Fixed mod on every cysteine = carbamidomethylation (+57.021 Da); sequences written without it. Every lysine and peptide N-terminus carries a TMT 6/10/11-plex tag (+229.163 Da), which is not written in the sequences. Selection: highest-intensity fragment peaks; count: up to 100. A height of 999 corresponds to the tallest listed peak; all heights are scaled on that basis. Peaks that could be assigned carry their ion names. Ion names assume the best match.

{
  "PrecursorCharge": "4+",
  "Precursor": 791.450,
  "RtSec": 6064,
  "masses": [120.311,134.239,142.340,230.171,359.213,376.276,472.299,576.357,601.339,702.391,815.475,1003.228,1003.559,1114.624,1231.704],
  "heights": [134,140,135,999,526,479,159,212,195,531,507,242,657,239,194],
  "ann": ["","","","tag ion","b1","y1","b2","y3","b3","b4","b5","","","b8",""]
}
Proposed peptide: EIETLVAEIEKEKEEEAEK
Assignment confidence: probable
Protein: Proteasome subunit alpha type (psma8, Q6P0I2)
Location: 226-244
Organism: Danio rerio
Residues the ladder does not order: V6-E8, I9-E16, A17-E18

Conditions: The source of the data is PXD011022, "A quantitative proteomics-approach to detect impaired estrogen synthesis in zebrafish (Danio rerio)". The material is from Danio rerio. Recorded for this sample: material: testis; time: 21 days exposure. The digest was prepared with trypsin. Instrument: Q Exactive.